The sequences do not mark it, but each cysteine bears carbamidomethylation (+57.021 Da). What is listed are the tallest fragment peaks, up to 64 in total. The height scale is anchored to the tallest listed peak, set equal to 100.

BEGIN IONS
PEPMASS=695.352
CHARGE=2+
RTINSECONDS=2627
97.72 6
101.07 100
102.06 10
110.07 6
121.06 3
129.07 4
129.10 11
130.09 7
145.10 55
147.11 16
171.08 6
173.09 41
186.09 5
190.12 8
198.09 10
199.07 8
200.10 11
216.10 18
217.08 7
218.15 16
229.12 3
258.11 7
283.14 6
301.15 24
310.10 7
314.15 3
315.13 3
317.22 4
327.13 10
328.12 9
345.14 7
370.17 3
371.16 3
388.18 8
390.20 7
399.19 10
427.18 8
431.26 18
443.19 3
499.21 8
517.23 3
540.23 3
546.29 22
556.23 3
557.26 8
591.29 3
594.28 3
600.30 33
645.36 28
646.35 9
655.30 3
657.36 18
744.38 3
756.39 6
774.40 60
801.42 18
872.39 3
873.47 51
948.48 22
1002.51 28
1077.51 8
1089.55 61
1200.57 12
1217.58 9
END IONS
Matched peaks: 147.11: y1 +K; 218.15: y2 +A; 317.22: y3 +V; 431.26: y4 +N; 546.29: y5 +D; 645.36: y6 +V; 774.40: y7 +E; 873.47: y8 +V; 1002.51: y9 +E; 1089.55: y10 +S; 173.09: b2 +TA; 301.15: b3 +Q; 388.18: b4 +S; 517.23: b5 +E; 129.10: y1-H2O; 130.09: y1-NH3; 756.39: y7-H2O; 1200.57: y11-NH3; 600.30: y11-H2O 2+; 283.14: b3-H2O; 370.17: b4-H2O; 371.16: b4-NH3; 499.21: b5-H2O; 145.10: a2; 198.09: internal QS-H2O; 199.07: internal SE-H2O; 200.10: internal AQ; 216.10: internal QS; 217.08: internal SE; 229.12: internal EV; 327.13: internal QSE-H2O; 345.14: internal QSE; 101.07: imm(Q); 102.06: imm(E)
Proposed peptides:
#1 TAQSEVEVDNVAK: high
PTMs: none | Elemental formula: C57H96N16O24 | Observed mass: 1388.689 Da

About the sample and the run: Source organism: Nematostella vectensis. Conditions of this sample: material: whole polyps (3 females pooled); strain: North Carolina population; treatment: control (20 °C, normal conditions). The proteins underwent trypsin digestion. MS instrument: Q Exactive | fragmentation: HCD.